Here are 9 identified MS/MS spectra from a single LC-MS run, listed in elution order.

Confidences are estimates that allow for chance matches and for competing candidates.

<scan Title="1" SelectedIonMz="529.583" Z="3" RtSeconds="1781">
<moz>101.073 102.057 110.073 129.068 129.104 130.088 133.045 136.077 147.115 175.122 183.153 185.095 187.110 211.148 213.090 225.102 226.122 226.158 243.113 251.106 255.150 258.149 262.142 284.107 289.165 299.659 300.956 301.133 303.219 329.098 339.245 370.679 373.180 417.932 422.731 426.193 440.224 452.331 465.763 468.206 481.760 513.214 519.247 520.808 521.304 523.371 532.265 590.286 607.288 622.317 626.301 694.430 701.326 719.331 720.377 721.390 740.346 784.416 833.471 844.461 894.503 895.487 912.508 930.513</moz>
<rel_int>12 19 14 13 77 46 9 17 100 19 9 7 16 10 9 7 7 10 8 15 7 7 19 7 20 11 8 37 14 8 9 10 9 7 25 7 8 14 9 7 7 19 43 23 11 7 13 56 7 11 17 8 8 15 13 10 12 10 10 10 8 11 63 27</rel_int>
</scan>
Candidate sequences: {"YHPDINQEAGAEDK": "almost certain, 99%"}
Marked peaks: y1 147.115, y1-18 129.104, y6 590.286, y1-17 130.088, y5 519.247, b2 301.133, y2 262.142, E immonium 102.057, b4 513.214, b5 626.301, Y immonium 136.077, y7 719.331, H immonium 110.073, Q immonium 101.073, b6 740.346, b6^2 370.679, y3-18 373.180, y7-18 701.326, b7-17^2 426.193

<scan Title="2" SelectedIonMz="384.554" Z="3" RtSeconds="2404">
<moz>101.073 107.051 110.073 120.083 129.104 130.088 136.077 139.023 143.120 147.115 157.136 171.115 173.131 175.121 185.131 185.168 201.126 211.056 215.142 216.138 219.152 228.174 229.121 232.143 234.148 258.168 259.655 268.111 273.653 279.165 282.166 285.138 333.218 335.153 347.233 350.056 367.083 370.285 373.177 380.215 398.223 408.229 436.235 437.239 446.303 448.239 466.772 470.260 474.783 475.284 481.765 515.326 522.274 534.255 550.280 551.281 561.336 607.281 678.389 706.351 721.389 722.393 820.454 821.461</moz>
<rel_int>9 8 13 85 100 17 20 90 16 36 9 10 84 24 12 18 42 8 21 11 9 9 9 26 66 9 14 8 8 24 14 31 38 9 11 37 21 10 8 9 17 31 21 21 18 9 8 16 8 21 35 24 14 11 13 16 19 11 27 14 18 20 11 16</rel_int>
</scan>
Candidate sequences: {"VKDTFDLVSK": "almost certain, 99%"}
Marked peaks: y1-18 129.104, F immonium 120.083, y2 234.148, y3 333.218, y1 147.115, y4-17^2 215.142, y5 561.336, y4 446.303, y1-17 130.088, b6 706.351, y2-18 216.138, b2 228.174

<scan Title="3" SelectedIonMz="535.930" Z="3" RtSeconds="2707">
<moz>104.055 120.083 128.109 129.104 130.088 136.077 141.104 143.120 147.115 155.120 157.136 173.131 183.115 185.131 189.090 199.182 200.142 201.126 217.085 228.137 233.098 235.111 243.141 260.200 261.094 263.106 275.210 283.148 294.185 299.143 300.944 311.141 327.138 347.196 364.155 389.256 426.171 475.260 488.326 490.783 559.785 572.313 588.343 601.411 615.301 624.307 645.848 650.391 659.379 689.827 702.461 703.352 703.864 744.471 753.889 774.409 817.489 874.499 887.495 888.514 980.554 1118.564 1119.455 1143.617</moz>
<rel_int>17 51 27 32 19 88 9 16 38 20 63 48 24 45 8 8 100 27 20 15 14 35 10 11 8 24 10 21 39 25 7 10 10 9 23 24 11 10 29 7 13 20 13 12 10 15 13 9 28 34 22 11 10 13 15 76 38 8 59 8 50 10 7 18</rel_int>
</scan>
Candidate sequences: {"NIMEDESHLNYLK": "almost certain, 99%"}
Marked peaks: a2 200.142, Y immonium 136.077, y1 147.115, y11^2 689.827, y1-18 129.104, y1-17 130.088, M immonium 104.055, b2 228.137, y10^2 624.307, y9^2 559.785, y2 260.200, y9 1118.564, y10-18^2 615.301, y5 650.391

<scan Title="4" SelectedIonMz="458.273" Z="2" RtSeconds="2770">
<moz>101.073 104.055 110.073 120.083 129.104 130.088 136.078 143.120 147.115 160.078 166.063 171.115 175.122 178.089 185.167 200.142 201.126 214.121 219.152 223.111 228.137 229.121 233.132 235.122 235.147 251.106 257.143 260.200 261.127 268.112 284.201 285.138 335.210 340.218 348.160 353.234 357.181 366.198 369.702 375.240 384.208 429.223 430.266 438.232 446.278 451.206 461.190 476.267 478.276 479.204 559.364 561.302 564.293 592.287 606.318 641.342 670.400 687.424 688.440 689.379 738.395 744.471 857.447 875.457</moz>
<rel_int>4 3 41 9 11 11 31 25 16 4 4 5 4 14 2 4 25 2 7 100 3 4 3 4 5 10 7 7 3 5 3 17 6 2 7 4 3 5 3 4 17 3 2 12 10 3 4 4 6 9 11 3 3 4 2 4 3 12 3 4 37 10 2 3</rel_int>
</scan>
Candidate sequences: {"DIQLASLR": "highly likely, 90%"}
Marked peaks: a2 201.126, y6 687.424, y5 559.364, y4 446.278, y6-18^2 335.210, Q immonium 101.073, b2 229.121, y3 375.240, y1 175.122, b3 357.181, y6-17 670.400
Apparently also in the isolation window: SYVFHPYSMIK (3+, m/z 457.90): y1 147.115, b2 251.106, y2 260.200, y4 478.276, y5 641.342, y6 738.395, y7 875.457

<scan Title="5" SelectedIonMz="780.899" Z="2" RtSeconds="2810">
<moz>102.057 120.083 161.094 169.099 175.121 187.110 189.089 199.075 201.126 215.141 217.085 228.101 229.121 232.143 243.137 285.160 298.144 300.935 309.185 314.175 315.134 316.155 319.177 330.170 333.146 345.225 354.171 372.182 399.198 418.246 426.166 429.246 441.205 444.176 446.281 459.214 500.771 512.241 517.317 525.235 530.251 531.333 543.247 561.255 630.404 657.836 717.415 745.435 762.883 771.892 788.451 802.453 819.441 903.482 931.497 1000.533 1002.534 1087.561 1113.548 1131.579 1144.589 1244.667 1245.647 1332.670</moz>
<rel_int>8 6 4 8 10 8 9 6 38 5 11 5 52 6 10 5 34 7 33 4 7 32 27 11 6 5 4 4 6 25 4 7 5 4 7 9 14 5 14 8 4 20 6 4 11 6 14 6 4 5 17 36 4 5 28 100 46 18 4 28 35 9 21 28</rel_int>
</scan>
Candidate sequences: {"VESTGSPDAWIVSGR": "almost certain, 99%"}
Marked peaks: y9 1000.533, b2 229.121, a2 201.126, y11 1144.589, b3-18 298.144, b3 316.155, y13 1332.670, y3 319.177, y4 418.246, y12 1245.647, y5 531.333, y10 1087.561, y7 788.451, y9^2 500.771, y6 717.415, internal-ES 217.085, y1 175.121, internal-ST 189.089, internal-VS 187.110, internal-VS-18 169.099, E immonium 102.057, internal-STGS 333.146, y13-18^2 657.836, b6-18 543.247, y2 232.143, internal-ES-18 199.075, y8 903.482, prec-18^2 771.892, b6 561.255, internal-ST-28 161.094

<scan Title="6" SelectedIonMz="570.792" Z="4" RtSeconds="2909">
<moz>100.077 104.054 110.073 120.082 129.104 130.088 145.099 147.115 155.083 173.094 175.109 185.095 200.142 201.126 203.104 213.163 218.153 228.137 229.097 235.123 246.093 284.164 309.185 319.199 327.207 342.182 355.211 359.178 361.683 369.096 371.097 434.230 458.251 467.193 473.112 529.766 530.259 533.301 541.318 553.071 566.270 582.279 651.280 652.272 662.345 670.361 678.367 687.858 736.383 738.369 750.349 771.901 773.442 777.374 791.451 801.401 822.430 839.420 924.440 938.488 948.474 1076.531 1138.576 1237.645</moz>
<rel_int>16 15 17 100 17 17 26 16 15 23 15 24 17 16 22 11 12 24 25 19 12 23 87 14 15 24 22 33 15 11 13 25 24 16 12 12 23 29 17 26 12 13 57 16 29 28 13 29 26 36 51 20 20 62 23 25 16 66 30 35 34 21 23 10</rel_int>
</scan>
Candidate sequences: {"SPHEEAVLNNIQFMESVHAK": "almost certain, 99%"}
Marked peaks: F immonium 120.082, b6 651.280, b7 750.349, y8 948.474, y6 670.361, y7 801.401, internal-LNN 342.182, b2 185.095, y9-17^2 530.259, y3 355.211, y9 1076.531, y1-17 130.088, y2-18 200.142, y1-18 129.104, H immonium 110.073, y5 541.318, internal-HEEA 467.193, y1 147.115, y2-17 201.126, internal-VLN 327.207, M immonium 104.054, y9-18^2 529.766, y2 218.153

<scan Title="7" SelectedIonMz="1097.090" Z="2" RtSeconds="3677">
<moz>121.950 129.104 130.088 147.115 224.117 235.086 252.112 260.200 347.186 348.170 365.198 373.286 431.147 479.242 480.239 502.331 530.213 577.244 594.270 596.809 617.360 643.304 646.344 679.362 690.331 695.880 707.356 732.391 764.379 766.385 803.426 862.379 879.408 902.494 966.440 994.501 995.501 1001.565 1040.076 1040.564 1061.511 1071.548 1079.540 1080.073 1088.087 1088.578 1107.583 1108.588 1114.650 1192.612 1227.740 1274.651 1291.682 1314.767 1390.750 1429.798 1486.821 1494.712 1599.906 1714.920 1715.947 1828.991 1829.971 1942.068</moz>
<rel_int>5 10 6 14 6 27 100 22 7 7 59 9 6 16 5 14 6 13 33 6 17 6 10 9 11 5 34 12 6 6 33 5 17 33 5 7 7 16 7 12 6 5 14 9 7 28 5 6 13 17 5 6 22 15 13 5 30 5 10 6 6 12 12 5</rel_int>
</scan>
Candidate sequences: {"NHLNDIGDSLLVVADDEIIK": "almost certain, 99%"}
Marked peaks: b2 252.112, b3 365.198, b6 707.356, y8 902.494, b5 594.270, y7 803.426, y14 1486.821, prec-17^2 1088.578, b2-17 235.086, y2 260.200, b12 1291.682, y5 617.360, b8 879.408, b11 1192.612, y9 1001.565, b4 479.242, y12 1314.767, y1 147.115, y4 502.331, b13 1390.750, y10 1114.650, b5-17 577.244, y6 732.391, y17 1828.991, b6-17 690.331, b12^2 646.344, y1-18 129.104, y15 1599.906, y3 373.286, a6 679.362, b3-17 348.170, prec-18^2 1088.087, b3-18 347.186, y1-17 130.088, a2 224.117, b11^2 596.809, b10-18 1061.511, b7 764.379, y16 1714.920, internal-ADDE 431.147, b12-17 1274.651, b9 966.440, y18 1942.068, b8-17 862.379, y11 1227.740, b13^2 695.880, y13 1429.798

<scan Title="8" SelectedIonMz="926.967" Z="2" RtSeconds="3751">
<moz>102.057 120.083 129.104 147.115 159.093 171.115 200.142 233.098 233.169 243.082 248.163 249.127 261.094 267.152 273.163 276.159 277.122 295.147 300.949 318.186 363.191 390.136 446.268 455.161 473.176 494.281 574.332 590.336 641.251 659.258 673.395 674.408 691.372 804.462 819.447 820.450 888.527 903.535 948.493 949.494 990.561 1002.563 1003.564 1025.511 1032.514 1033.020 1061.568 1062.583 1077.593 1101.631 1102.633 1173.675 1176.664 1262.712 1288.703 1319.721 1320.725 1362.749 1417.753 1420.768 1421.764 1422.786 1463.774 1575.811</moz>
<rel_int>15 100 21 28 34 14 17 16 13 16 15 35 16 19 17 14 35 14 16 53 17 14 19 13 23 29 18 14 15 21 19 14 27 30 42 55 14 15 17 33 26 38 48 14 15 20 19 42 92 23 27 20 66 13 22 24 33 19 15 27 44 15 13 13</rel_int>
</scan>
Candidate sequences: {"EMETWVSSVLTNIDTK": "almost certain, 99%"}
Marked peaks: y10 1077.593, y11 1176.664, W immonium 159.093, y7 804.462, y1 147.115, y6 691.372, y9 990.561, b4-18 473.176, y1-18 129.104, b5-18 659.258, y12 1362.749, y3 363.191, b2 261.094, a2 233.098, b2-18 243.082, y2 248.163, y8 903.535, a1 102.057, b3 390.136, y14-17 1575.811
Apparently also in the isolation window: FEGTEDAVDTIVQAVEK (2+, m/z 925.97): y2 276.159, b2 277.122, y4 446.268, y6 673.395, y9 1002.563, y10 1101.631

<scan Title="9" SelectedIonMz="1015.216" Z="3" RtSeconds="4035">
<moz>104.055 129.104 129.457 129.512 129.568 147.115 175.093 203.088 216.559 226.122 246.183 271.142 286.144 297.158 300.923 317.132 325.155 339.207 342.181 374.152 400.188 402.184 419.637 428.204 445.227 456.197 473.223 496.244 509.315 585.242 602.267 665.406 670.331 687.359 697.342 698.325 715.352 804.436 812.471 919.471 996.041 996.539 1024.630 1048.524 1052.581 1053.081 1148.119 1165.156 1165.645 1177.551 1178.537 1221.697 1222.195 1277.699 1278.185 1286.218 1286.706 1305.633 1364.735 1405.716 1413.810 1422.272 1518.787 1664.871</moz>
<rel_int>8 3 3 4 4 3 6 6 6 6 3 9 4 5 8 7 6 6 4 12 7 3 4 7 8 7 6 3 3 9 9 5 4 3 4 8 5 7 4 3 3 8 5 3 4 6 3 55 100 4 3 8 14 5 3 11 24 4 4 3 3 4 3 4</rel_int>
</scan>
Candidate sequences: {"MANGVEIPQLGLGVFLVKEEDELNMAVK": "almost certain, 99%"}
Marked peaks: b4 374.152, y23^2 1286.218, internal-NGV 271.142, b6-17 585.242, b6 602.267, a5 445.227, b7-17 698.325, M immonium 104.055, b3 317.132, b5-17 456.197, y7 804.436, internal-NGVE 400.188, b5 473.223, b2 203.088, internal-IPQ 339.207, y19^2 isotope 1053.081, a2 175.093, b7 715.352, y23-17^2 1277.699, internal-GVE 286.144, y14 1664.871, internal-ANGV 342.181, y10 1177.551, b7-18 697.342, y19^2 1052.581, y2 246.183, y8 919.471, internal-PQLGL 509.315, y1 147.115, y18^2 996.041, y1-18 129.104, a7 687.359

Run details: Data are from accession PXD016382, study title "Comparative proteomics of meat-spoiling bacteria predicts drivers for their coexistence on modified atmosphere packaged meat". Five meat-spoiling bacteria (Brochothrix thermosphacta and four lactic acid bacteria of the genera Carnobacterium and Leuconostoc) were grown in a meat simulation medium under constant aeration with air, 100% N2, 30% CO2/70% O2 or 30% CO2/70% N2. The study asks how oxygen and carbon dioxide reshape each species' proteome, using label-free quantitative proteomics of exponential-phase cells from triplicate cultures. Conditions of this sample: material: bacterial cells; medium: meat simulation medium; time: exponential growth phase. The protease used was trypsin. Instrument used: Q Exactive HF-X. Fragmentation used: HCD.